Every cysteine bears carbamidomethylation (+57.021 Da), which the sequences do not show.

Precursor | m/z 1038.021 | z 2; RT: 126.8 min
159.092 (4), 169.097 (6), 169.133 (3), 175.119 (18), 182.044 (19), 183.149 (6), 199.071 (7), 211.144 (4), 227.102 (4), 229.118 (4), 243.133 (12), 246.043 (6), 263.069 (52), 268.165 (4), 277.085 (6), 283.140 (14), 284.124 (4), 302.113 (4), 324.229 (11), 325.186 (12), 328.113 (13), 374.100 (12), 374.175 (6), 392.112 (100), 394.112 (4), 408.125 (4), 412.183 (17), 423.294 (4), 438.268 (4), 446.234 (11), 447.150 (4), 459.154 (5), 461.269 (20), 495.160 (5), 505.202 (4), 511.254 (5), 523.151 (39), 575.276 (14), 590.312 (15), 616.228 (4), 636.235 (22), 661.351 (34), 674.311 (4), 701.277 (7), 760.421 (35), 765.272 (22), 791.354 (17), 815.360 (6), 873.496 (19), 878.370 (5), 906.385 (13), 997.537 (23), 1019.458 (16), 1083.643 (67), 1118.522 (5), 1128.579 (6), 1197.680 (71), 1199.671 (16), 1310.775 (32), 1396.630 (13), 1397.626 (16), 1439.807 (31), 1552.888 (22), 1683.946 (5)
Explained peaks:
| m/z | ion |
|---|---|
| 183.149 | int PL-CO |
| 199.071 | b2-CH4SO |
| 211.144 | int PL |
| 243.133 | int LE |
| 263.069 | b2 |
| 277.085 | int M(ox)E |
| 324.229 | int PLI |
| 325.186 | int INP |
| 328.113 | b3-CH4SO |
| 374.100 | b3-H2O |
| 374.175 | int EML |
| 392.112 | b3 |
| 408.125 | int M(ox)EM |
| 423.294 | int PLIV |
| 438.268 | int INPL |
| 459.154 | b4-CH4SO |
| 461.269 | y5 |
| 495.160 | a4 |
| 523.151 | b4 |
| 590.312 | y6 |
| 636.235 | b5 |
| 661.351 | y7 |
| 701.277 | b6-CH4SO |
| 760.421 | y8 |
| 765.272 | b6 |
| 873.496 | y9 |
| 878.370 | b7 |
| 1083.643 | y11 |
| 1197.680 | y12 |
| 1310.775 | y13 |
| 1439.807 | y14 |
| 1552.888 | y15 |
| 1683.946 | y16 |
Sequence: DM(ox)EMLEINPLIVAEGGSLK
Conf.: very strong, 99%
Intensity explained: 71% | Cleavages seen: 12 of 18 | Species: Ruegeria pomeroyi | Observed mass: 2074.027 Da
Probable co-eluting peptide: ATLEMALM(ox)GDGVPANEVYDVLDTDEGVDR (3+), giving y1 175.119, y4 446.234, y5 575.276, y7 791.354, y9 1019.458

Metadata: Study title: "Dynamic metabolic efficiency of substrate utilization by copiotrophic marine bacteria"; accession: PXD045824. The study covers Alteromonas macleodii and Ruegeria pomeroyi DSS-3. Conditions of this sample: strain: DSS-3; material: cells; medium: acetate. For digestion, trypsin was used. Spectra from Orbitrap Fusion.